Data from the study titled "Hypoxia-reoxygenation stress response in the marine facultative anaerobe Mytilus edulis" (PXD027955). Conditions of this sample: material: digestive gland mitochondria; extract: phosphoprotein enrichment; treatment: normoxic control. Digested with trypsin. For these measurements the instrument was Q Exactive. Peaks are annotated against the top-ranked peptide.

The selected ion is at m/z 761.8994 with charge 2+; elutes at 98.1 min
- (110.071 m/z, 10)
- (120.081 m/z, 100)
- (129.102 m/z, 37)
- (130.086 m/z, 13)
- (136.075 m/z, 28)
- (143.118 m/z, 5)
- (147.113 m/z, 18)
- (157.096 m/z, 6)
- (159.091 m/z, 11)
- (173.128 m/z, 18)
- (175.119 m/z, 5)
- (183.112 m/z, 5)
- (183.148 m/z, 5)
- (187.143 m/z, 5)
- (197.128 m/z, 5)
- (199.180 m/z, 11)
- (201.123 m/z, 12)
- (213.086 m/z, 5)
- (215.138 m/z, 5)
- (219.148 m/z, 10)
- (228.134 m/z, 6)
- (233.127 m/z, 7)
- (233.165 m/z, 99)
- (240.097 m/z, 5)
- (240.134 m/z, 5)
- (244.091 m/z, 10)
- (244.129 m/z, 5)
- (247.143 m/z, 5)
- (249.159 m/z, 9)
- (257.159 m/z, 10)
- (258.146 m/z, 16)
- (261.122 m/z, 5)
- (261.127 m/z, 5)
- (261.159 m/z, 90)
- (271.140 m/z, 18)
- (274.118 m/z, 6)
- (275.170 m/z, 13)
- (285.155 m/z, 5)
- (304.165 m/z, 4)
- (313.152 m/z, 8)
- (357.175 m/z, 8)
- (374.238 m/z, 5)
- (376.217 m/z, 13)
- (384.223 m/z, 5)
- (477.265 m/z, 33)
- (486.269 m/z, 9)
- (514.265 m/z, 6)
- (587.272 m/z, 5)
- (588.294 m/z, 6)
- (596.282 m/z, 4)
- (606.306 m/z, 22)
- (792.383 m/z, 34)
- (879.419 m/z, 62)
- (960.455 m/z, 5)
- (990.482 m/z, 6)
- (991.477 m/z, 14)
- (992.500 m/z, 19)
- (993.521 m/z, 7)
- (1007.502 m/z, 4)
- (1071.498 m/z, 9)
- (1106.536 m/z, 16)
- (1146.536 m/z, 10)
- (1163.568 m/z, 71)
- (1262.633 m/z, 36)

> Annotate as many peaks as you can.
147.11 [y1], 275.17 [y2], 376.22 [y3], 477.27 [y4], 606.31 [y5], 792.38 [y6], 879.42 [y7], 992.50 [y8], 1106.54 [y9], 1163.57 [y10], 1262.63 [y11], 261.16 [b2], 129.10 [y1-H2O], 130.09 [y1-NH3], 257.16 [y2-H2O], 258.15 [y2-NH3], 588.29 [y5-H2O], 1146.54 [y10-NH3], 514.27 [b5-NH3], 233.17 [a2], 157.10 [int VG], 173.13 [int LS-CO], 183.11 [int LS-H2O], 201.12 [int LS], 219.15 [int FV-CO], 228.13 [int NL], 247.14 [int FV], 271.14 [int VGN], 274.12 [int SW], 285.16 [int GNL], 304.17 [int FVG], 384.22 [int VGNL], 120.08 [Imm-F], 159.09 [Imm-W]

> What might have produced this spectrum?
1. LFVGNLSWETTQK [99%]

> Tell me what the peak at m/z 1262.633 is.
You are looking at y11 at m/z 1262.633, which corresponds to the last 11 residues (VGNLSWETTQK), charge 1+.

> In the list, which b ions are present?
b2.